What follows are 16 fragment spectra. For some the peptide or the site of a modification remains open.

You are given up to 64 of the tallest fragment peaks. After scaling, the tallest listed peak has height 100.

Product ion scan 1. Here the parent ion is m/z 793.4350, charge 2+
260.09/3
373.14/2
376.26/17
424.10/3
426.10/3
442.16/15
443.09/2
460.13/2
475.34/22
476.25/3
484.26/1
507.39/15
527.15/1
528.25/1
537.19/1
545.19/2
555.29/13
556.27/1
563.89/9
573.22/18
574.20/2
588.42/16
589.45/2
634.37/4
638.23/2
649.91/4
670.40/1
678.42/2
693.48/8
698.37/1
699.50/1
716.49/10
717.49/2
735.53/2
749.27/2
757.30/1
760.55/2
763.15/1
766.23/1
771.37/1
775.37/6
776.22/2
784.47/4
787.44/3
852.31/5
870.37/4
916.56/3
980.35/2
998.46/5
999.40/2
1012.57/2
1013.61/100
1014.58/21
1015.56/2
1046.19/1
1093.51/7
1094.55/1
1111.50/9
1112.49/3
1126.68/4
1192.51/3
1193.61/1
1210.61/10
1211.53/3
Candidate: EASGDLPEAQIVK(+229.16) [secure]
Mods: a TMT 6/10/11-plex tag on K13 | Precursor error: -0.5 ppm | Matched intensity: 87% | Bonds covered: 10 of 12 | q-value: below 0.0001
Fragment matches: a3 260.09, y1 376.26, b5-H2O 442.16, b5-H2O isotope 443.09, b5 460.13, y2 475.34, y2 isotope 476.25, y7++ 507.39, b6-H2O 555.29, b6-H2O isotope 556.27, y8++ 563.89, b6 573.22, b6 isotope 574.20, y3 588.42, y3 isotope 589.45, y10++ 649.91, y11++ 693.48, y4 716.49, y4 isotope 717.49, precursor-H2O++ 784.47, y5 787.44, b9-H2O 852.31, b9 870.37, y6 916.56, b10-H2O 980.35, b10 998.46, b10 isotope 999.40, y7 1013.61, y7 isotope 1014.58, b11-H2O 1093.51, b11 1111.50, b11 isotope 1112.49, y8 1126.68, b12-H2O 1192.51, b12 1210.61, b12 isotope 1211.53

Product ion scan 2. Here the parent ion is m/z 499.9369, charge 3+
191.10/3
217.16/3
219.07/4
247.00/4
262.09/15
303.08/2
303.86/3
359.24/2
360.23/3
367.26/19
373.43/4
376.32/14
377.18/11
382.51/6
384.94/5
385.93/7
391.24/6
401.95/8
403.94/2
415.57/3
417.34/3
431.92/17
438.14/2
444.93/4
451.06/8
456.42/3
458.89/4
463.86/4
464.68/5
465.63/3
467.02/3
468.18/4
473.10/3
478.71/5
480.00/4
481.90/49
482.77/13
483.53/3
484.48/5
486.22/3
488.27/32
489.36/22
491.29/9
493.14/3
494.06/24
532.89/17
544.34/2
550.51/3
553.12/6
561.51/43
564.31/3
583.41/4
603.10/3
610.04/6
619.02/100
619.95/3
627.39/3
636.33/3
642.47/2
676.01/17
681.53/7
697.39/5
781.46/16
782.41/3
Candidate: FNDGSDEK(+229.16)K(+229.16) [secure]
Mods: a TMT 6/10/11-plex tag on K8 and a TMT 6/10/11-plex tag on K9 | Precursor error: +0.8 ppm | Matched intensity: 46% | Bonds covered: 7 of 8 | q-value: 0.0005
Fragment matches: b2 262.09, y2++ 367.26, y1 376.32, y3++ 431.92, y8+++ 451.06, precursor-H2O+++ 494.06, y5++ 532.89, y6++ 561.51, y7++ 619.02, b6 636.33, y8++ 676.01

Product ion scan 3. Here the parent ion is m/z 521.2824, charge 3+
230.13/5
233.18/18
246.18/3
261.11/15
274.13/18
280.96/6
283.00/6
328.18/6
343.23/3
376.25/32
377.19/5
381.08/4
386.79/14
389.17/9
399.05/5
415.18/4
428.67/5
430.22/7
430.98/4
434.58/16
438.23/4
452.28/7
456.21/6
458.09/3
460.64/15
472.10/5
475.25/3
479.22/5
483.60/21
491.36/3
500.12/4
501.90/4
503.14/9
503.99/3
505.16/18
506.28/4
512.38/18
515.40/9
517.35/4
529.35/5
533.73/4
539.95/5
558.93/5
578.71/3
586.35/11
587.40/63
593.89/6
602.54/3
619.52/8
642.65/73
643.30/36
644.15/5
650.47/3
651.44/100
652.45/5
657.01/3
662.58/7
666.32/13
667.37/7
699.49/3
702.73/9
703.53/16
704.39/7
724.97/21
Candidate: IFQGNVHNFEK(+229.16) [secure]
Mods: a TMT 6/10/11-plex tag on K11 | Precursor error: +0.1 ppm | Matched intensity: 44% | Bonds covered: 5 of 10 | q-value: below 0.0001
Fragment matches: a2 233.18, b2 261.11, y1 376.25, y1 isotope 377.19, b3 389.17, y9+++ 434.58, y10+++ 483.60, y2 505.16, y2 isotope 506.28, precursor-H2O+++ 515.40, y8++ 587.40, y9++ 651.44, y10++ 724.97

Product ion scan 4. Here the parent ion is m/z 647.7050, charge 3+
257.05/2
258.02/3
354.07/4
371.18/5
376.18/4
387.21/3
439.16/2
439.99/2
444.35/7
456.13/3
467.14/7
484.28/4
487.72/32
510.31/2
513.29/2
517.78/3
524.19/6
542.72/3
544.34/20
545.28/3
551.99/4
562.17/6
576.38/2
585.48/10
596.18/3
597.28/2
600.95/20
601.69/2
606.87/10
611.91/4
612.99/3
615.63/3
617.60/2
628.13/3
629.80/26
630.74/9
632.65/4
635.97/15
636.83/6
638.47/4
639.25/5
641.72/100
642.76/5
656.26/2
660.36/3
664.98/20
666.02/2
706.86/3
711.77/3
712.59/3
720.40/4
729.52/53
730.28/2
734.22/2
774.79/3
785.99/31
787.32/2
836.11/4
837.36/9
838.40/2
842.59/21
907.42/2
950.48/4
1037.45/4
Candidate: QEIIEQLLSNIFHK(+229.16) [secure]
Mods: a TMT 6/10/11-plex tag on K14 | Precursor error: -0.1 ppm | Matched intensity: 41% | Bonds covered: 10 of 13 | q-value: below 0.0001
Fragment matches: b2 258.02, b3 371.18, y1 376.18, y6++ 487.72, y2 513.29, y7++ 544.34, y8++ 600.95, y3 660.36, y9++ 664.98, y10++ 729.52, y11++ 785.99, b7-NH3 837.36, b7-NH3 isotope 838.40, y12++ 842.59

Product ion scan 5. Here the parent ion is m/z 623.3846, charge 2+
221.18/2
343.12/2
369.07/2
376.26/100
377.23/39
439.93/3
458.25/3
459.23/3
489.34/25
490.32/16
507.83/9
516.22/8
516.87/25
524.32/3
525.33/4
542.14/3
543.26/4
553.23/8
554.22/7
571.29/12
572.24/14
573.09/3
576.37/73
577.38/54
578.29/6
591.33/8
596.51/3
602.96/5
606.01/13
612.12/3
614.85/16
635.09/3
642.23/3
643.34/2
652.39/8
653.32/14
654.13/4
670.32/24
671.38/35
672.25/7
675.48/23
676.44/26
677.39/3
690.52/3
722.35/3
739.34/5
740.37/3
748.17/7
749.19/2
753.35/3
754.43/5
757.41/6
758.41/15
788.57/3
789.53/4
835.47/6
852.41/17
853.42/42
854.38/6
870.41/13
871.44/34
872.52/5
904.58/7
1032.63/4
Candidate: TIQDLVSLK(+229.16) [secure]
Mods: a TMT 6/10/11-plex tag on K9 | Precursor error: +0.3 ppm | Matched intensity: 49% | Bonds covered: 7 of 8 | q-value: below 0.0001
Fragment matches: b3 343.12, y1 376.26, b4 458.25, y2 489.34, y7++ 516.22, a5 543.26, b5-H2O 553.23, b5 571.29, y3 576.37, b6-H2O 652.39, b6-NH3 653.32, b6-NH3 isotope 654.13, b6 670.32, y4 675.48, b7-H2O 739.34, b7 757.41, y5 788.57, b8-H2O 852.41, b8-NH3 853.42, b8-NH3 isotope 854.38, b8 870.41

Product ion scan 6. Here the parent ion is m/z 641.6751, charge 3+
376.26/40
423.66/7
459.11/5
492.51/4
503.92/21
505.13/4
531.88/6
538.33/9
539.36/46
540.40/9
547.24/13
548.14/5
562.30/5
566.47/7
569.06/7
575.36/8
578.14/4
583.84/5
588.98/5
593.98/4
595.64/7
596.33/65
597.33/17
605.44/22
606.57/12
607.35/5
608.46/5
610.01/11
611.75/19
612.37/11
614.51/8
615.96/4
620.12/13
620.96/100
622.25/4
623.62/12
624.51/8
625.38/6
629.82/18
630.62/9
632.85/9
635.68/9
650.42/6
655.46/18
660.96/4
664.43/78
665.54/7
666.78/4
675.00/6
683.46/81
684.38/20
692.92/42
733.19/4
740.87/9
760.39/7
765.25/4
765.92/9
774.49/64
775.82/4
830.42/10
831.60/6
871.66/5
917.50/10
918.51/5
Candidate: M(+15.99)K(+229.16)VELC(+57.02)SFSGYK(+229.16) [secure]
Mods: oxidation on M1, a TMT 6/10/11-plex tag on K2, carbamidomethylation on C6 and a TMT 6/10/11-plex tag on K12 | Precursor error: -0.7 ppm | Matched intensity: 67% | Bonds covered: 6 of 11 | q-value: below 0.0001
Fragment matches: y1 376.26, b6++ 503.92, b7-H2O++ 538.33, y2 539.36, y2 isotope 540.40, b7++ 547.24, y3 596.33, y3 isotope 597.33, b8++ 620.96, precursor-H2O+++ 635.68, b9-H2O++ 655.46, b9++ 664.43, y4 683.46, y4 isotope 684.38, b10++ 692.92, b11++ 774.49, y5 830.42, y5 isotope 831.60, y6 917.50, y6 isotope 918.51

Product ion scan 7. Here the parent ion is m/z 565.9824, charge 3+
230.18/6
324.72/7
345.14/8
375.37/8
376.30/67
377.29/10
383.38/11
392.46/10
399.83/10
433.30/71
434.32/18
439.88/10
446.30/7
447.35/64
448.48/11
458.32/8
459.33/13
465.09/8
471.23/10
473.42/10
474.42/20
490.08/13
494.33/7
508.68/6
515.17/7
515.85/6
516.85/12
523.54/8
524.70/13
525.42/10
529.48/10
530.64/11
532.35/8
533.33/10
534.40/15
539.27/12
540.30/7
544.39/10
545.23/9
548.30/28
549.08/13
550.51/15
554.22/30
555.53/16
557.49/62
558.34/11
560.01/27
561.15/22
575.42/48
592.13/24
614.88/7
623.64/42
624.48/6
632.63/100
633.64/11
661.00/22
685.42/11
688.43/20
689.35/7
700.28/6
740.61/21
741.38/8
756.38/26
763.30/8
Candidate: K(+229.16)AEPYETSQGK(+229.16) [favoured]; else (+229.16)-KAEPYETSQGK(+229.16) [outside chance]
The doubt is over which residue is modified.
Fragment matches, taking the likeliest candidate: y4++ 324.72, y5++ 375.37, y1 376.30, y1 isotope 377.29, y2 433.30, y2 isotope 434.32, y6++ 439.88, b6++ 474.42, b7-H2O++ 515.85, b7++ 524.70, b9++ 632.63, b10++ or y10-H2O++ 661.00

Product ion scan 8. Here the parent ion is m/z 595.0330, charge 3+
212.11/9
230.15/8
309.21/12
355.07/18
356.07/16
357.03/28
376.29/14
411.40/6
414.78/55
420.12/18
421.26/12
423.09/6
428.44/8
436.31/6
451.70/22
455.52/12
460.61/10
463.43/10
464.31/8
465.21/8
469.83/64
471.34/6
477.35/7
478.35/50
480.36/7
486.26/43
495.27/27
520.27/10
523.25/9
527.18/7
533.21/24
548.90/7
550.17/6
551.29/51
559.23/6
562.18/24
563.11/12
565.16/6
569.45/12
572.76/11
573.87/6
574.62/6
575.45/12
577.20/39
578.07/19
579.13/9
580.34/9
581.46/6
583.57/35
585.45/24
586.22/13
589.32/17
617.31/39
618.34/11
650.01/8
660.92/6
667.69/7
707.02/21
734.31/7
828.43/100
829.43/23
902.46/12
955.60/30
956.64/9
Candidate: VSLANLK(+229.16)PNPGSK(+229.16) [secure]
Mods: a TMT 6/10/11-plex tag on K7 and a TMT 6/10/11-plex tag on K13 | Precursor error: +0.1 ppm | Matched intensity: 44% | Bonds covered: 9 of 12 | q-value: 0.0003
Fragment matches: y4++ 309.21, y1 376.29, y6++ 414.78, y2 463.43, b7++ 478.35, y3 520.27, y11+++ 533.21, y12+++ 562.18, b6-H2O 580.34, b9++ 583.57, precursor-H2O+++ 589.32, y4 617.31, y4 isotope 618.34, y8++ 650.01, b11++ 660.92, y9++ 707.02, y6 828.43, y6 isotope 829.43, b7 955.60, b7 isotope 956.64

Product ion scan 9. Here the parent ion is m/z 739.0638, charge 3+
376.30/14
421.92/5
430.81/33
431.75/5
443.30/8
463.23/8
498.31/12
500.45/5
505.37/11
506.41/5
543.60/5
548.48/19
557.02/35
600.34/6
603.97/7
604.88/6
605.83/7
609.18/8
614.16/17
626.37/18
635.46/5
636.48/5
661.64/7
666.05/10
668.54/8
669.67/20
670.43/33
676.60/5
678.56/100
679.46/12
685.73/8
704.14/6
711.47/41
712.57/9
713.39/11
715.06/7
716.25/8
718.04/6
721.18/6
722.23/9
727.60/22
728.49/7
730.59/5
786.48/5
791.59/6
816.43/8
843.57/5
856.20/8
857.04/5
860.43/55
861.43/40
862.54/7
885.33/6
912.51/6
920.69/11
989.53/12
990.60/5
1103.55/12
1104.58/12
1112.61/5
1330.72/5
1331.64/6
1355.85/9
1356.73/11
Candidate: K(+229.16)NQWVNLNEPEEEK(+229.16) [probable]; else (+229.16)-KNQWVNLNEPEEEK(+229.16) [outside chance]
The doubt is over which residue is modified.
Mods: a TMT 6/10/11-plex tag on K1 and a TMT 6/10/11-plex tag on K14 | Precursor error: +0.4 ppm | Matched intensity: 48% | Bonds covered: 10 of 13 | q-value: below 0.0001
Fragment matches, taking the likeliest candidate: y1 376.30, y5++ 430.81, b5++ 443.30, b6++ 500.45, y2 505.37, y2 isotope 506.41, b7++ 557.02, b3 600.34, y8++ 609.18, b8++ 614.16, y9++ 666.05, b9++ 678.56, b10-H2O++ 718.04, b4 786.48, b11++ 791.59, b12++ 856.20, y5 860.43, b13++ or y13-H2O++ 920.69, y6 989.53, y6 isotope 990.60, y7 1103.55, b7 1112.61, y9 1330.72, b9 1355.85

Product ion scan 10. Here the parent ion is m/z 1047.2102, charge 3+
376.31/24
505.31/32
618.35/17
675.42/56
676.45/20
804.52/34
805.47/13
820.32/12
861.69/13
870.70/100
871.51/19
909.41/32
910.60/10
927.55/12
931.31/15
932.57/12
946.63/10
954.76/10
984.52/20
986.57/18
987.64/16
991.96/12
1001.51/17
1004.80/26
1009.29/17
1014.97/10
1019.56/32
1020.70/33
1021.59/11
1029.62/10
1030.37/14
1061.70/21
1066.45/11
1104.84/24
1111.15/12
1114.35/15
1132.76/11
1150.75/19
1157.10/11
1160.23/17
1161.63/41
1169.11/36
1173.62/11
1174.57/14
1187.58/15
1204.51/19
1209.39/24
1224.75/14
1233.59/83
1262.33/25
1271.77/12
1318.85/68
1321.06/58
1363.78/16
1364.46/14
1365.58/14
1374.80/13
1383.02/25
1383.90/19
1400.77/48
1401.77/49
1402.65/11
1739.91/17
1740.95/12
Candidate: DGIEPGHIPGTVNIPFTDFLSQEGLEK(+229.16) [probable]
Mods: a TMT 6/10/11-plex tag on K27 | Precursor error: +0.4 ppm | Matched intensity: 49% | Bonds covered: 12 of 26 | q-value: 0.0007
Fragment matches: y1 376.31, y2 505.31, y3 618.35, y4 675.42, y4 isotope 676.45, y5 804.52, y5 isotope 805.47, y13-H2O++ 861.69, y13++ 870.70, y23+++ 909.41, b18++ 931.31, y6 932.57, y7-H2O 1001.51, b19++ 1004.80, y7 1019.56, b21++ 1104.84, y8 1132.76, b12 1173.62, b23++ 1233.59, b26++ 1383.02, b14 1400.77, b14 isotope 1401.77, y13 1739.91, y13 isotope 1740.95

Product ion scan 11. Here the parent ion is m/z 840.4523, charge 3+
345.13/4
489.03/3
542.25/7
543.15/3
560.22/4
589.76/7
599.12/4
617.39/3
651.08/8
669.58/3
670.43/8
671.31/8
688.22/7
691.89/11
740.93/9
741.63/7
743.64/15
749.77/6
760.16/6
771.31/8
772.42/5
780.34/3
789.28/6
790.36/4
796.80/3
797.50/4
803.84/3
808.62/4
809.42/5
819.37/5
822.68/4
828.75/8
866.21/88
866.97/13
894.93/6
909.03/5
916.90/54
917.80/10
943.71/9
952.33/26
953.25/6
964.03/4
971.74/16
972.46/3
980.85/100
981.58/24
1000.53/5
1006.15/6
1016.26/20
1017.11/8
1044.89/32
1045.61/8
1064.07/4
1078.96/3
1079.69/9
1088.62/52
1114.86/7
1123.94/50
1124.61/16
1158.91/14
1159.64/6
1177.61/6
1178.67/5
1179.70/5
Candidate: LC(+57.02)ASGAGATPDTAIEEIK(+229.16)EK(+229.16) [probable]
Mods: carbamidomethylation on C2, a TMT 6/10/11-plex tag on K18 and a TMT 6/10/11-plex tag on K20 | Precursor error: -0.2 ppm | Matched intensity: 56% | Bonds covered: 8 of 19 | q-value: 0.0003
Fragment matches: b3 345.13, b6-H2O 542.25, b6-H2O isotope 543.15, b6 560.22, b8-H2O 670.43, b8 688.22, y18-H2O+++ 743.64, b9-H2O 771.31, b9 789.28, b9 isotope 790.36, y11++ 866.21, y12++ 916.90, y13++ 952.33, y14-H2O++ 971.74, y14++ 980.85, y15++ 1016.26, y16++ 1044.89, y18++ 1123.94

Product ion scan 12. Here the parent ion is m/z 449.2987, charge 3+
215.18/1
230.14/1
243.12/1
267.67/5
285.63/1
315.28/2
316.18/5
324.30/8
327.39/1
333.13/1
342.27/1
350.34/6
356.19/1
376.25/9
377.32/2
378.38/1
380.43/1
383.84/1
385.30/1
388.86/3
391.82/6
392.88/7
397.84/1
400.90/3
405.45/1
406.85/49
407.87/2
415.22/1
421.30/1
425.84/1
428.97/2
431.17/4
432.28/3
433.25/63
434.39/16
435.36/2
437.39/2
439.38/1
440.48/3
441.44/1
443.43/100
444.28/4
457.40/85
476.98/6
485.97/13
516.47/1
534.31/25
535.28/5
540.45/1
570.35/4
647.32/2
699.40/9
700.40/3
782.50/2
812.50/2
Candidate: K(+229.16)VLELTGK(+229.16) [favoured]; else (+229.16)-KVLELTGK(+229.16) [outside chance]
The doubt is over which residue is modified.
Fragment matches, taking the likeliest candidate: y3++ 267.67, y4++ 324.30, b4++ 350.34, y1 376.25, y1 isotope 377.32, y5++ 388.86, b5++ 406.85, y2 433.25, y2 isotope 434.39, precursor-H2O+++ 443.43, b6++ 457.40, b7++ or y7-H2O++ 485.97, y3 534.31, y3 isotope 535.28, b3 570.35, b4 699.40, b4 isotope 700.40, b5 812.50

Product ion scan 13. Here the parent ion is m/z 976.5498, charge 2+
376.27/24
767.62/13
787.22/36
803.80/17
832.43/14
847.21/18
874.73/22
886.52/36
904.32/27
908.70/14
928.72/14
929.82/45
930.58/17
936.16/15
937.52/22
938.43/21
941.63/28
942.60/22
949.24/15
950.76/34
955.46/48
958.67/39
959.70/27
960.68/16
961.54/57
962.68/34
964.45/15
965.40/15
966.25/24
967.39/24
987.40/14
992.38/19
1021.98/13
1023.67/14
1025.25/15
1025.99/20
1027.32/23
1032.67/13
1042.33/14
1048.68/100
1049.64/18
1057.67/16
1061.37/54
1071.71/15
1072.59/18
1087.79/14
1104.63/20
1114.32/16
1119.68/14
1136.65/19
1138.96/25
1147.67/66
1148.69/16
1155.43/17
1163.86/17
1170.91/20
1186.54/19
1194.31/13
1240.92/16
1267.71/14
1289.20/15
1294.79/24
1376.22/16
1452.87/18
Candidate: SAELVGTFVSPEVFLK(+229.16) [uncertain]
Fragment matches: y1 376.27, b9-H2O 886.52, b9 904.32, y6 961.54, y6 isotope 962.68, y7 1048.68, y7 isotope 1049.64, y8 1147.67, y8 isotope 1148.69, y9 1294.79, y11 1452.87

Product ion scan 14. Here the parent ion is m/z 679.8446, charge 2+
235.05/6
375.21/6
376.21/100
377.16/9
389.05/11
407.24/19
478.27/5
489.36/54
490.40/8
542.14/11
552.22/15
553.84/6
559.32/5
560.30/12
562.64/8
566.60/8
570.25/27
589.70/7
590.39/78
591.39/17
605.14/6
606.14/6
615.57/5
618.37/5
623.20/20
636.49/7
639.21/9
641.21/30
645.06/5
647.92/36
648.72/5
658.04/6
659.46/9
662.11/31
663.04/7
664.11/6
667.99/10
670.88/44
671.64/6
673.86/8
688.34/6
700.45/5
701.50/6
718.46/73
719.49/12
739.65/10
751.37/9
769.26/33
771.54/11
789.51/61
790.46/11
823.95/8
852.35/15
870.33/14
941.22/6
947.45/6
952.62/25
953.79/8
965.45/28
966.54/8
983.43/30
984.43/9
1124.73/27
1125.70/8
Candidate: SM(+15.99)GDYAQTLK(+229.16) [secure]
Mods: oxidation on M2 and a TMT 6/10/11-plex tag on K10 | Precursor error: -0.3 ppm | Matched intensity: 75% | Bonds covered: 8 of 9 | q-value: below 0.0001
Fragment matches: b2 235.05, y1 376.21, y1 isotope 377.16, b4-H2O 389.05, b4 407.24, y2 489.36, y2 isotope 490.40, b5-H2O 552.22, y8-H2O++ 553.84, b5 570.25, y3 590.39, y3 isotope 591.39, b6-H2O 623.20, y9++ 636.49, b6 641.21, precursor-H2O++ 670.88, y4-H2O 700.45, y4-NH3 701.50, y4 718.46, y4 isotope 719.49, b7 769.26, y5-H2O 771.54, y5 789.51, y5 isotope 790.46, b8-H2O 852.35, b8 870.33, y6 952.62, y6 isotope 953.79, b9-H2O 965.45, b9 983.43, b9 isotope 984.43, y8 1124.73, y8 isotope 1125.70

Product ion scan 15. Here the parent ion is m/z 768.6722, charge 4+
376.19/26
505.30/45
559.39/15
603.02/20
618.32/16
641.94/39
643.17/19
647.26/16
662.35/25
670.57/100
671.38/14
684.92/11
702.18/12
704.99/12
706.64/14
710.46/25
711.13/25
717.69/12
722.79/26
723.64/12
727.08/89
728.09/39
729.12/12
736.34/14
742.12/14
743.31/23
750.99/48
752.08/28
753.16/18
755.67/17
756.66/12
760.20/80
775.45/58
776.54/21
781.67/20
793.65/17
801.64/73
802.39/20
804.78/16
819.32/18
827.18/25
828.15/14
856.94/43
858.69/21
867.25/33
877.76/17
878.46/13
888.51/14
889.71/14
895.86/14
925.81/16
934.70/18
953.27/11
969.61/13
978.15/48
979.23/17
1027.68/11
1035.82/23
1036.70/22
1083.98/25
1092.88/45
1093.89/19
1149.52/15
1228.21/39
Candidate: (+229.16)-N(+0.98)GFLLLNDSNTTVLGGEVEHLIEK(+229.16) [probable]
Mods: a TMT 6/10/11-plex tag on the N-terminus, deamidation on N1 and a TMT 6/10/11-plex tag on K24 | Precursor error: +0.2 ppm | Matched intensity: 44% | Bonds covered: 14 of 23 | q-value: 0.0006
Fragment matches: y1 376.19, y2 505.30, y3 618.32, y9++ 641.94, b4 662.35, y10++ 670.57, y11++ 727.08, b5 775.45, b13-H2O++ 801.64, y13++ 827.18, b14++ 867.25, y14++ 877.76, b6 888.51, b15++ 895.86, y15++ 934.70, y16++ 978.15, y17++ 1035.82, y18++ 1092.88, y19++ 1149.52

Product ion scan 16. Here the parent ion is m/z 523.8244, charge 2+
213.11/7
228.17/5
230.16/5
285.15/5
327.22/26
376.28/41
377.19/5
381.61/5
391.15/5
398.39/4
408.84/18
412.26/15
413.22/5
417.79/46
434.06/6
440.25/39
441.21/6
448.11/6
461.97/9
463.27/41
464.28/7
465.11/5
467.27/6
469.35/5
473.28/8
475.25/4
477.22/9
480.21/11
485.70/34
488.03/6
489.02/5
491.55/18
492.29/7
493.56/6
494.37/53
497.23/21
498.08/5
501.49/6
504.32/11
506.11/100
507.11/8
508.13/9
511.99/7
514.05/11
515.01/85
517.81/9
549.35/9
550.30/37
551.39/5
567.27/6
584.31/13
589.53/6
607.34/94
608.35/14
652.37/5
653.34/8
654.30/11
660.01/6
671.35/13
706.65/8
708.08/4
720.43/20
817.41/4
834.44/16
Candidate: IVNLGSSK(+229.16) [secure]
Mods: a TMT 6/10/11-plex tag on K8 | Precursor error: +0.8 ppm | Matched intensity: 60% | Bonds covered: 7 of 7 | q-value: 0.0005
Fragment matches: b2 213.11, b3 327.22, y1 376.28, y1 isotope 377.19, y6-H2O++ 408.84, a4 412.26, y6++ 417.79, b4 440.25, b4 isotope 441.21, y2 463.27, y2 isotope 464.28, y7++ 467.27, b5-NH3 480.21, b5 497.23, b5 isotope 498.08, precursor-H2O++ 515.01, y3 550.30, y3 isotope 551.39, b6-NH3 567.27, b6 584.31, y4 607.34, y4 isotope 608.35, b7-H2O 653.34, b7-NH3 654.30, b7 671.35, y5 720.43, y6-NH3 817.41, y6 834.44

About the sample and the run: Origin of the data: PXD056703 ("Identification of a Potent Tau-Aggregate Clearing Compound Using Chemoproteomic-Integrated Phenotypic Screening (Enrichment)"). The sample analysed here came from Homo sapiens. Chemoproteomic target identification for a tau-aggregate clearing compound: SH-SY5Y cells were treated with photoaffinity/alkyne probe compounds with or without excess competitor compound, and probe-labelled proteins were enriched and quantified by TMT multiplexing. The study aims to find the protein targets (e.g. ER thioredoxin-domain proteins) that mediate tau aggregate clearance. Recorded for this sample: strain: SH-SY5Y; material: cell lysate; extract: streptavidin enrichment of probe-labelled proteins. For digestion, trypsin was used. Instrument: Orbitrap Fusion Lumos (fragmentation by CID). Fragment m/z values are accurate only to about 0.5.